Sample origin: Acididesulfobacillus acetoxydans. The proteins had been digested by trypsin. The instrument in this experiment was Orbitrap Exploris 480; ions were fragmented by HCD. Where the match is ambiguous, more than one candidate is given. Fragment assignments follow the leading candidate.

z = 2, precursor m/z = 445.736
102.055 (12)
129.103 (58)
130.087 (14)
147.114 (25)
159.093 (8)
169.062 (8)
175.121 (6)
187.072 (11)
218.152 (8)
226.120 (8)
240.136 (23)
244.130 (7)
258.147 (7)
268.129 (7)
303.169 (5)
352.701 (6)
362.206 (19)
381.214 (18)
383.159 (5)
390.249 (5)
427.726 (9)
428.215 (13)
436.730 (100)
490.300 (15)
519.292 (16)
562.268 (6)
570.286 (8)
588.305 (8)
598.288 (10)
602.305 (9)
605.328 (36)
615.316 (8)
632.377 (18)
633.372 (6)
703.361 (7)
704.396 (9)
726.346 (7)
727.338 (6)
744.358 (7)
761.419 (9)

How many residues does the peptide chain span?
Residue count: 8.

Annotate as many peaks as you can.
436.730 (p-H2O++); 129.103 (y1-H2O+); 605.328 (y5+); 147.114 (y1+); 362.206 (y3+); 381.214 (y7++); 490.300 (y4+); 130.087 (y1-NH3+); 102.055 (a1+); 187.072 (b2+); 598.288 (b6-H2O+); 704.396 (y6+); 761.419 (y7+); 588.305 (y5-NH3+); 169.062 (b2-H2O+); 744.358 (b7+); 268.129 (b3-H2O+); 726.346 (b7-H2O+); 244.130 (internal-DK); 258.147 (a3+); 352.701 (y6++); 727.338 (b7-NH3+); 303.169 (y5++); 383.159 (b4-H2O+)

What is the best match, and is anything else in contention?
#1 EGVDKSQK (confident)

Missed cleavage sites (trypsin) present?
Yes, 1: after K5.